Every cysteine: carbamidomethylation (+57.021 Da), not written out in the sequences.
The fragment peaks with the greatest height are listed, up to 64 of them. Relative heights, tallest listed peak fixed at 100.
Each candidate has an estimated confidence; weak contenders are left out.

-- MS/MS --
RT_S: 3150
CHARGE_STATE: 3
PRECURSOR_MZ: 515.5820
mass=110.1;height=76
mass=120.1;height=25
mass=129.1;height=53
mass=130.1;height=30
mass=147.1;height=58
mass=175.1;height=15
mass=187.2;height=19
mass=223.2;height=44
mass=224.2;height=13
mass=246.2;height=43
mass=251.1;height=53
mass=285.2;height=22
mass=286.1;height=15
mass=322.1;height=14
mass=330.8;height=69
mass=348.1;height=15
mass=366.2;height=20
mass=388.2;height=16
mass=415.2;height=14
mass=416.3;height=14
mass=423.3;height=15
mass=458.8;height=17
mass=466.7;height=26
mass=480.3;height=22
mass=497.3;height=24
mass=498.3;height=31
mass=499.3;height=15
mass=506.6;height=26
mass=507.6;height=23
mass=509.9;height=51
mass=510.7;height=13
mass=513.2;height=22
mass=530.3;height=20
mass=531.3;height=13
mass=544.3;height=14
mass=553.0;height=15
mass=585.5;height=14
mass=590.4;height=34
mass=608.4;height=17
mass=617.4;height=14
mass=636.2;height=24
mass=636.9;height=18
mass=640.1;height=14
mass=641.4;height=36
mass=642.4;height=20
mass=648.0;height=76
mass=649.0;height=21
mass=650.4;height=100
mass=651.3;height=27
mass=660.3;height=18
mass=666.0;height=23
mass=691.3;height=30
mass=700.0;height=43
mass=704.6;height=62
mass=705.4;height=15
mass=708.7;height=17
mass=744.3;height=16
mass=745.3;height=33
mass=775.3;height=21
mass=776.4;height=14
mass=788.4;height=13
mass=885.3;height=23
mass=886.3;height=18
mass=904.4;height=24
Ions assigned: 110.1 [Imm-H]; 120.1 [Imm-F]; 129.1 [y1-H2O]; 147.1 [y1]; 223.2 [a2]; 246.2 [y2]; 251.1 [b2]; 330.8 [y5^2]; 348.1 [b3-H2O]; 366.2 [b3]; 388.2 [y6^2]; 509.9 [p-H2O^3]; 513.2 [b4]; 590.4 [y9^2]; 641.4 [b5 or b10-H2O^2]; 648.0 [y10^2]; 650.4 [b10^2]; 660.3 [y5]; 700.0 [b11^2]; 704.6 [y11^2]; 775.3 [y6]; 776.4 [y6 M+1]; 885.3 [b7]; 904.4 [y7]
Peptide candidates:
1. HLDFQEDEREVK (99%)
Calculated monoisotopic mass: 1543.7267 Da
Mass error: -1.6 ppm
Bond coverage: 9 of 11
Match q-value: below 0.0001
Neutral mass: 1543.724 Da

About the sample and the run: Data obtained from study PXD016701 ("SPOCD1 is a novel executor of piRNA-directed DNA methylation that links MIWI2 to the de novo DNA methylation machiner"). This sample is of Mus musculus origin. Conditions of this sample: material: foetal testis; time: embryonic day 16.5; genotype: Spocd1 HA-tagged (Spocd1HA/+); treatment: benzonase; extract: anti-HA immunoprecipitation. Proteolysis was carried out with trypsin. Acquisition: HCD on Orbitrap Fusion Lumos. Expect fragment mass errors of up to 0.5 m/z.